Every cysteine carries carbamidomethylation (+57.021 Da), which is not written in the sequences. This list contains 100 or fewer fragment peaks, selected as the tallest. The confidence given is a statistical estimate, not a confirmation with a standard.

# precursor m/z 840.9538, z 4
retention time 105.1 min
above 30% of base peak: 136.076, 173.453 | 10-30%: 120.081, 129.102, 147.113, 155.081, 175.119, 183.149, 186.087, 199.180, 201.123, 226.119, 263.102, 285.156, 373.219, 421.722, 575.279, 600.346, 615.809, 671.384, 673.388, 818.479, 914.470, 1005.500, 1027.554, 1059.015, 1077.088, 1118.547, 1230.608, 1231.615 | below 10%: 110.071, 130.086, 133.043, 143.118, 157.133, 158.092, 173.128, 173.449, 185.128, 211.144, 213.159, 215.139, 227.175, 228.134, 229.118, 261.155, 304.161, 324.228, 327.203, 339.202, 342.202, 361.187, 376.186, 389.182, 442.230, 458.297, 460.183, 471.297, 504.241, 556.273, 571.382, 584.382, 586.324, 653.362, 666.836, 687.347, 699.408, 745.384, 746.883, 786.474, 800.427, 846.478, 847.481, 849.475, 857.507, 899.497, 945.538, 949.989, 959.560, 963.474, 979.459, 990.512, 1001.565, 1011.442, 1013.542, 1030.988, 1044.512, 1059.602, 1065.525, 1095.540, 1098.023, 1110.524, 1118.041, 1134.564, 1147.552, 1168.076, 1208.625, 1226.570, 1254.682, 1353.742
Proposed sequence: ALQENPISGQGLPAFGTNVLVNILNEAGGLPTR 0.90
Modifications: none; Error: +0.7 ppm; Backbone bonds with an ion: 14 of 32; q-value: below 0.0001; Measured neutral mass: 3359.786 Da
Marked peaks: 175.119 is y1 +R, 373.219 is y3 +PT, 600.346 is y6 +GGL, 671.384 is y7 +A, 800.427 is y8 +E, 914.470 is y9 +N, 1027.554 is y10 +L, 1254.682 is y12 +NI, 1353.742 is y13 +V, 1077.088 is y21 2+, 185.128 is b2 +AL, 442.230 is b4 +QE, 556.273 is b5 +N, 1095.540 is b11, 1208.625 is b12 +L, 158.092 is y1-NH3, 157.133 is a2, 186.087 is int. AGG, 228.134 is int. GGL, 327.203 is int. NVL, 339.202 is int. GLPA, 120.081 is Imm-F
Looks chimeric with: FDLPILFLIDTPGAYPGLAAEER (3+, m/z 840.11): 263.102 is b2, 304.161 is y2, 376.186 is b3, 504.241 is y4, 575.279 is y5, 586.324 is b5, 699.408 is b6, 745.384 is y7, 846.478 is b7, 959.560 is b8, 1005.500 is y9, 1230.608 is y12

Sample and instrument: Species listed for the study: Sulfurospirillum multivorans and Sulfurospirillum cavolei NBRC 109482. Recorded for this sample: material: cells; extract: crude extract, short SDS gel cleanup. Cleaved with trypsin. Run on Orbitrap Fusion, fragmented with HCD.